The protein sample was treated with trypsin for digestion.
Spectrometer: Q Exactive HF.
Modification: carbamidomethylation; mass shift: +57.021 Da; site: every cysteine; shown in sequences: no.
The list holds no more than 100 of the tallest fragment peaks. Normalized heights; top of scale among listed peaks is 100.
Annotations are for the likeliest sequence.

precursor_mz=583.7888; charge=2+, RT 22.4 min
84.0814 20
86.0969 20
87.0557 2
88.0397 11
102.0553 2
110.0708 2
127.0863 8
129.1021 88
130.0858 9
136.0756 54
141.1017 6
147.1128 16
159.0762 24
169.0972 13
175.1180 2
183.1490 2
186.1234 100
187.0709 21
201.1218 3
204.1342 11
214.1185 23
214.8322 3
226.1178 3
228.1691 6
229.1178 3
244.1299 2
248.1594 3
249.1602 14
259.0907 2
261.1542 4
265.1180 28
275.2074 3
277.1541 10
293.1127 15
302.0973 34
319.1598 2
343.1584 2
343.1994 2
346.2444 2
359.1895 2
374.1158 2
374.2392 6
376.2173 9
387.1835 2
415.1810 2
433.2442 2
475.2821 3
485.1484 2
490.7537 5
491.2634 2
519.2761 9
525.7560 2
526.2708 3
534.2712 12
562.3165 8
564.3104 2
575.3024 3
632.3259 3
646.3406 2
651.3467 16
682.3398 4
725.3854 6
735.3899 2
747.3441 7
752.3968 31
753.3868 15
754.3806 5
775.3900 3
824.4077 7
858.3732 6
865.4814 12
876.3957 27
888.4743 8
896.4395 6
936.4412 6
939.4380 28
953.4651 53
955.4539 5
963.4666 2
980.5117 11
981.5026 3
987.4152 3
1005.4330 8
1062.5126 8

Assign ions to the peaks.
147.1128 [y1 +K]; 275.2074 [y2 +K]; 346.2444 [y3 +A]; 564.3104 [y5 +MS]; 651.3467 [y6 +S]; 752.3968 [y7 +T]; 865.4814 [y8 +L]; 433.2442 [y8^2]; 980.5117 [y9 +D]; 490.7537 [y9^2]; 526.2708 [y10^2 +A]; 187.0709 [b2 +DA]; 302.0973 [b3 +D]; 415.1810 [b4 +L]; 129.1021 [y1-H2O]; 130.0858 [y1-NH3]; 88.0397 [a1]; 159.0762 [a2]; 387.1835 [a4]; 84.0814 [immonium K-NH3]; 86.0969 [immonium L/I]

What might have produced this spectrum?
{"DADLTSMSAKK": "confident, 99%"}

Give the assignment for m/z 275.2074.
m/z 275.2074 represents y2, namely the last 2 residues (KK), charge 1+.